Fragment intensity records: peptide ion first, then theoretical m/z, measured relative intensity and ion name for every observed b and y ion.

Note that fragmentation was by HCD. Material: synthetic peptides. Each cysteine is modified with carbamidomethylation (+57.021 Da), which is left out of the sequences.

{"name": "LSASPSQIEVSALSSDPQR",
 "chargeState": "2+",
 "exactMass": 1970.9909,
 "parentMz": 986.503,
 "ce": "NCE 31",
 "mz_values": [175.119, 201.123, 272.160, 359.193, 400.230, 456.245, 515.257, 602.289, 671.336, 689.321, 784.420, 802.405, 807.410, 850.926, 873.442, 913.463, 960.474, 1059.543, 1188.585, 1301.670, 1429.728, 1516.760, 1613.813],
 "intensity_values": [17, 13, 4, 7, 100, 3, 6, 5, 8, 29, 8, 18, 12, 3, 20, 4, 49, 28, 49, 31, 6, 9, 20],
 "assignment": ["y1", "b2", "b3", "b4", "y3", "b5", "y4", "y5", "b7", "y6", "b8", "y7", "y15++", "y16++", "y8", "b9", "y9", "y10", "y11", "y12", "y13", "y14", "y15"]}

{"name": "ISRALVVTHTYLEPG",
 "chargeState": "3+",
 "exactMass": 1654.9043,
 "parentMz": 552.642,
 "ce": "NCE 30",
 "mz_values": [173.092, 489.298, 539.822, 541.346, 621.354, 640.414, 677.896, 739.482, 742.417, 840.530, 977.589],
 "intensity_values": [100, 9, 35, 2, 28, 3, 33, 5, 52, 6, 4],
 "assignment": ["y2", "b9++", "b10++", "b5", "b11++", "b6", "b12++", "b7", "b13++", "b8", "b9"]}

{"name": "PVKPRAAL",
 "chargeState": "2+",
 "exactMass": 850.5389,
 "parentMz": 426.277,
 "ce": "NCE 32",
 "mz_values": [132.102, 197.128, 328.216, 360.729, 377.750, 430.277, 527.330, 655.425, 720.452, 754.493],
 "intensity_values": [5, 16, 5, 1, 2, 3, 96, 100, 1, 50],
 "assignment": ["y1", "b2", "y6++", "b7++", "y7++", "y4", "y5", "y6", "b7", "y7"]}

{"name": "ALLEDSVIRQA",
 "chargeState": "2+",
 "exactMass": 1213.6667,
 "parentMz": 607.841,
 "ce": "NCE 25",
 "mz_values": [185.128, 218.114, 298.213, 374.215, 427.255, 459.238, 487.299, 499.287, 515.780, 542.282, 563.317, 572.322, 586.367, 629.314, 673.399, 728.383, 788.426, 841.467, 917.469, 997.568, 1030.553],
 "intensity_values": [64, 12, 37, 48, 14, 2, 51, 6, 49, 10, 11, 6, 20, 7, 39, 13, 88, 6, 100, 24, 70],
 "assignment": ["b2", "y2", "b3", "y3", "b4", "y8++", "y4", "b9++", "y9++", "b5", "b10++", "y10++", "y5", "b6", "y6", "b7", "y7", "b8", "y8", "b9", "y9"]}

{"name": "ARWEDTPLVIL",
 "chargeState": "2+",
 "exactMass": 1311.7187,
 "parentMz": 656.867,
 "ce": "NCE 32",
 "mz_values": [132.102, 245.186, 380.175, 428.701, 485.243, 534.777, 543.267, 554.391, 658.294, 759.342, 969.479, 1068.547, 1181.631],
 "intensity_values": [3, 33, 3, 17, 10, 5, 2, 1, 12, 28, 86, 100, 5],
 "assignment": ["y1", "y2", "b6++", "b7++", "b8++", "b9++", "b4", "y5", "b5", "b6", "b8", "b9", "b10"]}

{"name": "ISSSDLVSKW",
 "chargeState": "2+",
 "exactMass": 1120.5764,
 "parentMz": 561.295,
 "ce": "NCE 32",
 "mz_values": [201.123, 205.097, 288.155, 333.192, 375.187, 420.224, 490.214, 504.753, 519.293, 603.298, 632.377, 702.367, 747.404, 789.399, 834.436, 917.494, 921.468, 1008.500],
 "intensity_values": [51, 39, 3, 33, 8, 59, 21, 3, 27, 4, 18, 3, 17, 4, 20, 4, 68, 100],
 "assignment": ["b2", "y1", "b3", "y2", "b4", "y3", "b5", "y9++", "y4", "b6", "y5", "b7", "y6", "b8", "y7", "b9", "y8", "y9"]}

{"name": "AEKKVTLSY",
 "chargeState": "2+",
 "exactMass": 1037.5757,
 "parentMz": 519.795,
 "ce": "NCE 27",
 "mz_values": [182.081, 201.087, 269.113, 329.182, 382.197, 385.742, 419.755, 429.258, 457.277, 483.245, 484.277, 556.345, 582.313, 710.408, 770.477, 838.503, 857.509, 967.546],
 "intensity_values": [58, 31, 100, 2, 5, 8, 37, 33, 7, 4, 13, 18, 2, 22, 59, 42, 31, 2],
 "assignment": ["y1", "b2", "y2", "b3", "y3", "b7++", "y7++", "b8++", "b4", "y4", "y8++", "b5", "y5", "y6", "b7", "y7", "b8", "y8"]}

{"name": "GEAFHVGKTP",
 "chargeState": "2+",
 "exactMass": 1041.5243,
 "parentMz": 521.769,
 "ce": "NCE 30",
 "mz_values": [116.071, 187.071, 217.118, 258.108, 319.685, 402.235, 413.714, 428.737, 464.238, 501.303, 542.236, 638.362, 641.304, 698.326, 785.430, 826.421, 856.468, 927.468],
 "intensity_values": [100, 19, 25, 17, 4, 5, 3, 7, 40, 4, 15, 6, 32, 9, 3, 29, 5, 26],
 "assignment": ["y1", "b2", "y2", "b3", "y6++", "y4", "b8++", "y8++", "b9++", "y5", "b5", "y6", "b6", "b7", "y7", "b8", "y8", "b9"]}

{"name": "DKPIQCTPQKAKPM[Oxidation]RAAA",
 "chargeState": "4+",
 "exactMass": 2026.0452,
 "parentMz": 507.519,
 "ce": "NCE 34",
 "mz_values": [161.092, 244.129, 291.666, 316.663, 371.681, 380.710, 395.557, 416.229, 429.240, 454.266, 480.276, 498.270, 525.269, 544.306, 562.964, 582.325, 592.832, 595.315, 632.318, 634.327, 643.356, 723.371, 742.355, 746.901, 760.413, 787.401, 831.451, 843.943, 959.545],
 "intensity_values": [1, 19, 2, 5, 2, 2, 9, 2, 2, 3, 7, 3, 9, 3, 10, 3, 38, 100, 18, 2, 7, 15, 2, 6, 3, 21, 4, 7, 1],
 "assignment": ["y2", "b2", "b5++", "y6++", "b6++", "y7++", "y11+++", "y8++", "y12+++", "b4", "y9++", "b13+++", "y14+++", "y10++", "y15+++", "b5", "y11++", "y16+++", "y6", "b11++", "y12++", "y13++", "b6", "b13++", "y7", "y14++", "y8", "y15++", "y9"]}

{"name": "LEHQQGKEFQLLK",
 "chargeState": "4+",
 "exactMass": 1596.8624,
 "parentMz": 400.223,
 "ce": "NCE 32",
 "mz_values": [147.113, 187.144, 190.600, 243.134, 254.629, 260.197, 318.659, 324.708, 366.517, 373.281, 380.193, 411.217, 452.586, 453.276, 475.738, 481.787, 484.593, 495.600, 501.340, 508.251, 545.816, 549.272, 609.846, 613.302, 636.310, 648.408, 678.375, 693.331, 777.451, 821.426, 950.469, 962.567],
 "intensity_values": [100, 2, 3, 6, 3, 56, 1, 1, 2, 33, 21, 4, 18, 5, 11, 6, 11, 5, 9, 9, 2, 13, 3, 2, 6, 16, 2, 6, 19, 3, 2, 3],
 "assignment": ["y1", "y3++", "b3++", "b2", "b4++", "y2", "b5++", "y5++", "b9+++", "y3", "b3", "b7++", "y11+++", "y7++", "b8++", "y8++", "b12+++", "y12+++", "y4", "b4", "y9++", "b9++", "y10++", "b10++", "b5", "y5", "y11++", "b6", "y6", "b7", "b8", "y8"]}

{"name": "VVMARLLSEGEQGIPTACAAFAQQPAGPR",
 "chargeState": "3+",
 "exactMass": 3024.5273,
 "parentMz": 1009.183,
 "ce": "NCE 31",
 "mz_values": [175.119, 199.144, 272.172, 329.193, 330.185, 400.230, 497.283, 557.323, 593.318, 625.342, 657.348, 670.407, 685.858, 742.401, 753.400, 771.878, 783.491, 824.437, 870.523, 971.506, 999.566, 1042.543, 1056.587, 1113.580, 1185.630, 1273.611, 1313.688, 1344.648, 1370.710, 1445.695, 1483.794, 1542.748, 1681.894, 1712.854],
 "intensity_values": [3, 12, 6, 12, 2, 3, 67, 8, 3, 25, 2, 6, 33, 2, 30, 23, 31, 43, 9, 48, 16, 41, 7, 24, 20, 29, 8, 14, 46, 7, 69, 100, 1, 1],
 "assignment": ["y1", "b2", "y2", "y3", "b3", "y4", "y5", "b5", "b11++", "y6", "b12++", "b6", "b13++", "b14++", "y7", "y15++", "b7", "y8", "b8", "y9", "b9", "y10", "b10", "y11", "b11", "y12", "b12", "y13", "b13", "y14", "b14", "y15", "b16", "y17"]}

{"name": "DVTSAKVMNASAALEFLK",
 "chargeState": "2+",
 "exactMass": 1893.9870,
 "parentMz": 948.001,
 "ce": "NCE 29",
 "mz_values": [147.113, 215.103, 260.197, 316.150, 403.182, 407.265, 474.219, 536.308, 552.771, 588.290, 602.314, 623.808, 649.392, 680.350, 701.383, 711.395, 720.429, 744.872, 746.913, 790.429, 791.466, 832.423, 840.953, 878.498, 890.487, 946.466, 949.535, 1017.503, 1063.578, 1104.535, 1175.573, 1194.619, 1246.610, 1293.687, 1359.694, 1421.782, 1488.736],
 "intensity_values": [33, 30, 33, 27, 13, 43, 30, 37, 7, 23, 13, 53, 17, 13, 77, 40, 20, 17, 20, 30, 17, 30, 57, 30, 27, 10, 30, 10, 47, 7, 7, 100, 17, 70, 7, 20, 7],
 "assignment": ["y1", "b2", "y2", "b3", "b4", "y3", "b5", "y4", "b11++", "b12++", "b6", "b13++", "y5", "b14++", "b7", "y13++", "y6", "b15++", "y14++", "y15++", "y7", "b8", "y16++", "y8", "y17++", "b9", "y9", "b10", "y10", "b11", "b12", "y11", "b13", "y12", "b14", "y13", "b15"]}

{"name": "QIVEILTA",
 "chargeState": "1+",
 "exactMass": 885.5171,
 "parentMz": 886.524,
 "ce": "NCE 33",
 "mz_values": [191.103, 242.150, 341.218, 470.261, 583.345, 696.429],
 "intensity_values": [5, 50, 24, 100, 41, 9],
 "assignment": ["y2", "b2", "b3", "b4", "b5", "b6"]}

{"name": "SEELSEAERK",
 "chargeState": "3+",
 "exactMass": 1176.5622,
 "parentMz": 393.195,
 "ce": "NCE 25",
 "mz_values": [147.113, 217.082, 252.150, 303.214, 316.672, 346.124, 360.188, 416.730, 432.257, 481.251, 503.294, 516.236, 545.772, 632.336, 719.368, 832.452],
 "intensity_values": [5, 21, 4, 4, 2, 3, 16, 14, 4, 34, 100, 1, 10, 7, 20, 1],
 "assignment": ["y1", "b2", "y4++", "y2", "y5++", "b3", "y6++", "y7++", "y3", "y8++", "y4", "b9++", "y9++", "y5", "y6", "y7"]}